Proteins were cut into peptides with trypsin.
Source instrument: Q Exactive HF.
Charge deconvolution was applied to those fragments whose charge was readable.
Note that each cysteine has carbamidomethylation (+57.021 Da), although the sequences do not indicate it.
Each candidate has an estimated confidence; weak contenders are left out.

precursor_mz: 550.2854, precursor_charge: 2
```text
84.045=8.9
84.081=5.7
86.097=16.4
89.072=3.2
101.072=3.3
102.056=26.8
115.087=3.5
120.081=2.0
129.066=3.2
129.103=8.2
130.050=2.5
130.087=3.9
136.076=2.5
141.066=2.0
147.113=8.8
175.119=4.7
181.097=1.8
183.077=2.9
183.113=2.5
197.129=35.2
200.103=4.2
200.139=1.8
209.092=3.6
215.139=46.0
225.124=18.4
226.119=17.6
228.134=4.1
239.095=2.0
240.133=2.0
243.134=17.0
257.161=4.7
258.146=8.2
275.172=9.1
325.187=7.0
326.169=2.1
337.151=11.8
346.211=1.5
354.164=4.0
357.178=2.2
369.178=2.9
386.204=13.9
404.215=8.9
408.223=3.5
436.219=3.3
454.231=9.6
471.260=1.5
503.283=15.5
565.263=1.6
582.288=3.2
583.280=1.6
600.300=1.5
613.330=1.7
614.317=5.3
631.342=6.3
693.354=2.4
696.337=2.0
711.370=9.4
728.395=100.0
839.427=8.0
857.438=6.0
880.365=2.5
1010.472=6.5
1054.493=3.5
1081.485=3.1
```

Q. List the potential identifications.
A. ELEPQVEQK
Match probability: 99%
Could also be: -

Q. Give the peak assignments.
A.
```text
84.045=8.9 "imm. E-H2O"
84.081=5.7 "imm. K-NH3"
86.097=16.4 "imm. L/I"
89.072=3.2 "?"
101.072=3.3 "imm. Q"
102.056=26.8 "a1"
115.087=3.5 "?"
120.081=2.0 "?"
129.066=3.2 "?"
129.103=8.2 "y1-H2O"
130.050=2.5 "?"
130.087=3.9 "y1-NH3"
136.076=2.5 "?"
141.066=2.0 "?"
147.113=8.8 "y1"
175.119=4.7 "?"
181.097=1.8 "?"
183.077=2.9 "?"
183.113=2.5 "?"
197.129=35.2 "?"
200.103=4.2 "?"
200.139=1.8 "internal QV-CO"
209.092=3.6 "?"
215.139=46.0 "a2"
225.124=18.4 "b2-H2O"
226.119=17.6 "internal PQ"
228.134=4.1 "internal QV"
239.095=2.0 "?"
240.133=2.0 "?"
243.134=17.0 "b2"
257.161=4.7 "y2-H2O"
258.146=8.2 "y2-NH3"
275.172=9.1 "y2"
325.187=7.0 "internal PQV"
326.169=2.1 "?"
337.151=11.8 "?"
346.211=1.5 "?"
354.164=4.0 "b3-H2O"
357.178=2.2 "internal QVE"
369.178=2.9 "?"
386.204=13.9 "y3-H2O"
404.215=8.9 "y3"
408.223=3.5 "?"
436.219=3.3 "?"
454.231=9.6 "internal EPQV"
471.260=1.5 "?"
503.283=15.5 "y4"
565.263=1.6 "?"
582.288=3.2 "internal PQVEQ"
583.280=1.6 "?"
600.300=1.5 "?"
613.330=1.7 "y5-H2O"
614.317=5.3 "y5-NH3"
631.342=6.3 "y5"
693.354=2.4 "?"
696.337=2.0 "?"
711.370=9.4 "y6-NH3"
728.395=100.0 "y6"
839.427=8.0 "y7-H2O"
857.438=6.0 "y7"
880.365=2.5 "?"
1010.472=6.5 "?"
1054.493=3.5 "?"
1081.485=3.1 "?"
```

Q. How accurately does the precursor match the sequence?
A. Since the calculated m/z is 550.2851, the error works out to +0.5 ppm.

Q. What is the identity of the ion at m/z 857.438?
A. What appears at m/z 857.438 is y7, namely the last 7 residues (EPQVEQK), charge 1+.

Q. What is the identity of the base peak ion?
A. It is y6 at m/z 728.395: the last 6 residues (PQVEQK), charge 1+.

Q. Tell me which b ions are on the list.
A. b2.